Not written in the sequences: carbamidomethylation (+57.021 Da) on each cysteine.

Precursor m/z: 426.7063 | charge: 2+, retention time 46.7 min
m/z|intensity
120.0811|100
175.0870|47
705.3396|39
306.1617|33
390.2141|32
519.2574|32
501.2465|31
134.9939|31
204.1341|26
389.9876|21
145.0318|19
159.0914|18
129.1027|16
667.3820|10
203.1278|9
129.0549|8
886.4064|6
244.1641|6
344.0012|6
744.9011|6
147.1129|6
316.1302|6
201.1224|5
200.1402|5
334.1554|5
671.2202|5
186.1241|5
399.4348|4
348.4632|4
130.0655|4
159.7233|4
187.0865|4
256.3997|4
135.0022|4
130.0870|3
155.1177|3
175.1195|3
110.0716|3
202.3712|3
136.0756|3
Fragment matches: 147.1129 -> y1+ | 204.1341 -> y2+ | 390.2141 -> y3+ | 519.2574 -> y4+ | 705.3396 -> y5+ | 334.1554 -> b2+ | 129.1027 -> y1-H2O+ | 130.0870 -> y1-NH3+ | 186.1241 -> y2-H2O+ | 501.2465 -> y4-H2O+ | 306.1617 -> a2+ | 316.1302 -> internal WE | 120.0811 -> imm. F | 159.0914 -> imm. W
Proposed sequence: FWEWGK
Confidence: high
Modified residues: none
Chemical formula: C44H53N9O9
Intensity explained: 61%
Bonds covered: 5 of 5
Source protein: Oxaloacetate tautomerase FAHD1, mitochondrial (FAHD1, Q6P587)
Residues: 10-15
Observed mass: 851.398 Da
Order not shown by the fragments: none

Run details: The sample derives from Homo sapiens. Proteolysis was carried out with trypsin. The experiment used HCD for fragmentation.